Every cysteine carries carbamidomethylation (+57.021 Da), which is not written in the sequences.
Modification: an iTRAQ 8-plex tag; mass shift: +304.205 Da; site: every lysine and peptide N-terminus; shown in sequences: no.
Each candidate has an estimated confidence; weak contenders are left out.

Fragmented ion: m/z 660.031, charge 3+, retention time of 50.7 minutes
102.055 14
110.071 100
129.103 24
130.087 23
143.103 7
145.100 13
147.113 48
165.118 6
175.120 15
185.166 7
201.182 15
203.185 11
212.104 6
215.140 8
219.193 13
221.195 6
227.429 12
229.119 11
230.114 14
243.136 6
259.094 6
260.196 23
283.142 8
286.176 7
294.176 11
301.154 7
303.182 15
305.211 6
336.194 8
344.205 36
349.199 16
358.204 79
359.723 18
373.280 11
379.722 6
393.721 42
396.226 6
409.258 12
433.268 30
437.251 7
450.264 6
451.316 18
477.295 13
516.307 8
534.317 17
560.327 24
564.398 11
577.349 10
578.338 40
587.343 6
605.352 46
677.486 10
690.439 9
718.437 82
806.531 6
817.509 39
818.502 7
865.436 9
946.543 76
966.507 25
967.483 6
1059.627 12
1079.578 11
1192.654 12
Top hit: TATHALITGLEEYVR
Estimated probability: 99%
Molecular formula: C81[13C]7H144N23[15N]O27; Calculated mass: 1977.0838 Da; Explained intensity: 35%; Bonds covered: 9 of 14; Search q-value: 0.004; Observed mass: 1977.071 Da; Order not shown by the fragments: T1-A2, G9-E12, Y13-V14
Ions assigned:
y1 175.120
y3 437.251
y7 865.436
y8 966.507
y9 1079.578
y10 1192.654
b2 477.295
b3 578.338
b4++ 358.204
b5++ 393.721
b6++ 450.264
b3-H2O 560.327
b4-H2O++ 349.199
imm E 102.055
imm H 110.071
cleaved tag 305.211

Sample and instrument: Organism: Capra hircus. Digestion enzyme: trypsin. Instrument for these spectra: Q Exactive HF.